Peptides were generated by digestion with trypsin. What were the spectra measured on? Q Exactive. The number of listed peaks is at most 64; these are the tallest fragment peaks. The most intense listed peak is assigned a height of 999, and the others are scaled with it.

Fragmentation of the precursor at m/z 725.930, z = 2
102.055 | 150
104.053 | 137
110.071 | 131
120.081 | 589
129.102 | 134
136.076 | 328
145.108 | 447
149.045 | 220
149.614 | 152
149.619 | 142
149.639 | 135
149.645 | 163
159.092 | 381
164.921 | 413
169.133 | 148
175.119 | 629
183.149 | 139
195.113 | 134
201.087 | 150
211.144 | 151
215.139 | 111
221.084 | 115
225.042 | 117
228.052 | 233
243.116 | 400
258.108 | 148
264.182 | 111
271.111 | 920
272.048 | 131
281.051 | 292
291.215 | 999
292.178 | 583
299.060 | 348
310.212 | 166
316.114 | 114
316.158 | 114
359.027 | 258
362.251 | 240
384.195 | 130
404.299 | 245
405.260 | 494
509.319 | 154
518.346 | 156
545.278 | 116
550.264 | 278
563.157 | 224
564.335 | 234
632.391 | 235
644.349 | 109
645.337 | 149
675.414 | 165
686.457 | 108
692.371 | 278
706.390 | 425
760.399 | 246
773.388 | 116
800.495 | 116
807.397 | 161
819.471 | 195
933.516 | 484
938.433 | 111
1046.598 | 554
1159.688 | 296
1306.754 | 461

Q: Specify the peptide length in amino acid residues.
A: 11 residues.

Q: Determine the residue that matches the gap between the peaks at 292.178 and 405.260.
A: It works out to 113.082, which fits leucine or isoleucine (L/I) (residue mass 113.084).

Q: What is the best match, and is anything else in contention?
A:
1) [+144.1021]-FILNLPTFSVR [0.99]

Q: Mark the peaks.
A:
  120.08 imm(F)
  145.11 intact tag
  175.12 y1
  264.18 a1
  292.18 b1
  405.26 b2
  518.35 b3
  632.39 b4
  706.39 y6
  819.47 y7
  933.52 y8
  1046.60 y9
  1159.69 y10